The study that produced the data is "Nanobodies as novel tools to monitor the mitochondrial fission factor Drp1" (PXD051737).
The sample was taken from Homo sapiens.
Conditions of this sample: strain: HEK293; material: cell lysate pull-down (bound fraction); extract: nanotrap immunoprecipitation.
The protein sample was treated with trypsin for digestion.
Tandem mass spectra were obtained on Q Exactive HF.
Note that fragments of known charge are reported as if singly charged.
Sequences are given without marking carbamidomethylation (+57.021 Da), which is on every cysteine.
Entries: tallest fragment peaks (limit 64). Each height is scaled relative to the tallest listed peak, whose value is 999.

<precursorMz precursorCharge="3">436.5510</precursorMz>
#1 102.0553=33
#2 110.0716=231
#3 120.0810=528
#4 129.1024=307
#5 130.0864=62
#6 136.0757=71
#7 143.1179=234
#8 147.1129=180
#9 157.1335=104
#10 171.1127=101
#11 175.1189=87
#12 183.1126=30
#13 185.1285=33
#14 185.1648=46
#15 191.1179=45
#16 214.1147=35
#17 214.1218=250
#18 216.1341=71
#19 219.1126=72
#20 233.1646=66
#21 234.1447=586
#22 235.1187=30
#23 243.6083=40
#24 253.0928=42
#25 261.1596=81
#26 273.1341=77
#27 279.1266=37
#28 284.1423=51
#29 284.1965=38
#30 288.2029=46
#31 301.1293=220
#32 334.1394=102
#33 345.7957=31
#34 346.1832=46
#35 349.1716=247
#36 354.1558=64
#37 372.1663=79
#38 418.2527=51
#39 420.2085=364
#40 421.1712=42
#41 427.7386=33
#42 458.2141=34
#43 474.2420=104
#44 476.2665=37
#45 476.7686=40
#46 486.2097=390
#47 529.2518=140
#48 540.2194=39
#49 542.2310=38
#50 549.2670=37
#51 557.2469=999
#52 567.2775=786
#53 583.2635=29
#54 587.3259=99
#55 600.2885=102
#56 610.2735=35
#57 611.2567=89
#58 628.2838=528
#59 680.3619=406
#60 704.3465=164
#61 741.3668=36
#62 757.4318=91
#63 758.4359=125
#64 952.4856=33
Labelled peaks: 120.0810 is imm F, 175.1189 is y1, 288.2029 is y2, 334.1394 is DAF internal, 474.2420 is y8-H2O++, 540.2194 is b5-NH3, 557.2469 is b5, 610.2735 is b6-H2O, 611.2567 is b6-NH3, 628.2838 is b6, 680.3619 is y5
What it could be:
1. IDNVDAFMNIR: favoured, 70%
2. none of these: outside chance, 30%